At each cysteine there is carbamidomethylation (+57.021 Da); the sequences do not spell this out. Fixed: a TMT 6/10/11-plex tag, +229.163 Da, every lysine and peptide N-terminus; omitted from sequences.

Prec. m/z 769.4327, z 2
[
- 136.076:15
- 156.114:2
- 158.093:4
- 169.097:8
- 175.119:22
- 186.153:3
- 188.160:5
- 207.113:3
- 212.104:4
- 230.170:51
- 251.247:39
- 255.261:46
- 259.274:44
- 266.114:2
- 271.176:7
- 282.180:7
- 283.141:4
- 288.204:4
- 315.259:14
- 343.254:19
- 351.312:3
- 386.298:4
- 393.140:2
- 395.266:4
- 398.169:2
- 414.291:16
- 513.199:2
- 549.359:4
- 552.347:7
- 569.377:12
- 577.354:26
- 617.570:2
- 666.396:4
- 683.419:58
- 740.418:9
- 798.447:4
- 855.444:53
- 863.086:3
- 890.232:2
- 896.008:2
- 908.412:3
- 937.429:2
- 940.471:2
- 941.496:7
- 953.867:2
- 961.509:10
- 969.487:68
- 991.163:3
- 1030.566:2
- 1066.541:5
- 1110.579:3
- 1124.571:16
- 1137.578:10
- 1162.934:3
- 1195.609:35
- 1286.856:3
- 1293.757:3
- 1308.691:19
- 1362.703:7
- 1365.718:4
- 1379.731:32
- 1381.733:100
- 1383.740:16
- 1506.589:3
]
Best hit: LAYYDNPAILR (confidence 0.99)
Mods: only the fixed ones
Precursor error: +0.3 ppm
Cleavages seen: 10 of 10
Measured neutral mass: 1536.851 Da
Order taken from the database: none
Annotated peaks:
[
- 136.076:15 "imm. Y"
- 156.114:2 "unknown"
- 158.093:4 "y1-NH3+"
- 169.097:8 "int. PA"
- 175.119:22 "y1+"
- 186.153:3 "unknown"
- 188.160:5 "unknown"
- 207.113:3 "unknown"
- 212.104:4 "int. NP"
- 230.170:51 "cleaved tag"
- 251.247:39 "unknown"
- 255.261:46 "unknown"
- 259.274:44 "unknown"
- 266.114:2 "unknown"
- 271.176:7 "y2-NH3+"
- 282.180:7 "int. PAI"
- 283.141:4 "int. NPA"
- 288.204:4 "y2+"
- 315.259:14 "a1+"
- 343.254:19 "b1+"
- 351.312:3 "unknown"
- 386.298:4 "a2+"
- 393.140:2 "int. YDN"
- 395.266:4 "int. PAIL"
- 398.169:2 "int. AYY"
- 414.291:16 "b2+"
- 513.199:2 "int. AYYD"
- 549.359:4 "a3+"
- 552.347:7 "y5-NH3+"
- 569.377:12 "y5+"
- 577.354:26 "b3+"
- 617.570:2 "unknown"
- 666.396:4 "y6-NH3+"
- 683.419:58 "y6+"
- 740.418:9 "b4+"
- 798.447:4 "y7+"
- 855.444:53 "b5+"
- 863.086:3 "unknown"
- 890.232:2 "unknown"
- 896.008:2 "unknown"
- 908.412:3 "unknown"
- 937.429:2 "unknown"
- 940.471:2 "unknown"
- 941.496:7 "a6+"
- 953.867:2 "unknown"
- 961.509:10 "y8+"
- 969.487:68 "b6+"
- 991.163:3 "unknown"
- 1030.566:2 "unknown"
- 1066.541:5 "b7+"
- 1110.579:3 "unknown"
- 1124.571:16 "y9+"
- 1137.578:10 "b8+"
- 1162.934:3 "unknown"
- 1195.609:35 "y10+"
- 1286.856:3 "unknown"
- 1293.757:3 "unknown"
- 1308.691:19 "unknown"
- 1362.703:7 "unknown"
- 1365.718:4 "unknown"
- 1379.731:32 "unknown"
- 1381.733:100 "unknown"
- 1383.740:16 "unknown"
- 1506.589:3 "unknown"
]

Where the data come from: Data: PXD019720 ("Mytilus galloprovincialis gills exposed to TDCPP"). The sample was taken from Mytilus galloprovincialis. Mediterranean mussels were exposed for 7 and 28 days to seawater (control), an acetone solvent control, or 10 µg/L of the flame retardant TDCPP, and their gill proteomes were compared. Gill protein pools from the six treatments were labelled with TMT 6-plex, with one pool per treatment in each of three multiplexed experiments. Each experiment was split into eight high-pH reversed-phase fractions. Digestion: trypsin. The measurements were made on LTQ Orbitrap Elite.